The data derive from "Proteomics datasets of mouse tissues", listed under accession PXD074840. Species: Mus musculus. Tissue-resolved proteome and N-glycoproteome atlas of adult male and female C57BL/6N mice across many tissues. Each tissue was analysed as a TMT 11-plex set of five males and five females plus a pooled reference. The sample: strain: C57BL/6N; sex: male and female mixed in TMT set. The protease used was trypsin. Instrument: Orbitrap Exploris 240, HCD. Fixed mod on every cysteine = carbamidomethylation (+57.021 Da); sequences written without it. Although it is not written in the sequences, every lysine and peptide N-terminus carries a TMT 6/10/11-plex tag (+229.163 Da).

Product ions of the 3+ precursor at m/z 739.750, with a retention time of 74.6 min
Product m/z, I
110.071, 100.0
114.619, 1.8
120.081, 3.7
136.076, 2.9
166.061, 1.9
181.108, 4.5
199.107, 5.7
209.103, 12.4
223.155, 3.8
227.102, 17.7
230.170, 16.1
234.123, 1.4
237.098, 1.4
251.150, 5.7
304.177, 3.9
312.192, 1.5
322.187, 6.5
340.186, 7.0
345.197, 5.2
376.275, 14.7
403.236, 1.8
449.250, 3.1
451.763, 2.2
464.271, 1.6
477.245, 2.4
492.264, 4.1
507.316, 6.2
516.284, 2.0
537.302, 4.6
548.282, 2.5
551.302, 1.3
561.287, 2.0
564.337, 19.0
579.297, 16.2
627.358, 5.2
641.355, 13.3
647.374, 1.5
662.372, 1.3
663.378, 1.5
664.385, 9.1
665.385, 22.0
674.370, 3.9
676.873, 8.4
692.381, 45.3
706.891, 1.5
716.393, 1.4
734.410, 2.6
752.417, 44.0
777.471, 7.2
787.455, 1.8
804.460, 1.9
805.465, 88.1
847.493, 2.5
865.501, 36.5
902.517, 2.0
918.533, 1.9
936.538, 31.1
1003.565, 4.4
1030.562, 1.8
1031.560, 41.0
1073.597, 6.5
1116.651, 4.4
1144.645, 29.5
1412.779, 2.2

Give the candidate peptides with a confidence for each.
DFSLLPELHALSTGMK
How sure: very high

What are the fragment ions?
immonium H 110.071
immonium F 120.081
int(HA-CO) 181.108
int(PE-CO) 199.107
int(HA) 209.103
int(LH-CO) 223.155
int(PE) 227.102
intact tag 230.170
int(LH) 251.150
int(LHA) 322.187
int(LPE) 340.186
b1 345.197
y1 376.275
a2 464.271
int(PELH) 477.245
b2 492.264
y2 507.316
y8++ 537.302
int(PELHA) 548.282
a3 551.302
b3-H2O 561.287
y3 564.337
b3 579.297
b9++ 641.355
y4-H2O 647.374
a4 664.385
y4 665.385
b4-H2O 674.370
b10++ 676.873
b4 692.381
y11++ 706.891
y5-H2O 734.410
y5 752.417
a5 777.471
b5-H2O 787.455
b5 805.465
y6-H2O 847.493
y6 865.501
b6 902.517
y7-H2O 918.533
y7 936.538
a7 1003.565
b7 1031.560
y8 1073.597
a8 1116.651
b8 1144.645
y11 1412.779

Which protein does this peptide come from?
Peroxisomal acyl-coenzyme A oxidase 2 (Acox2, Q9QXD1), residues 379 to 394.

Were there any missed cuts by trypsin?
None present.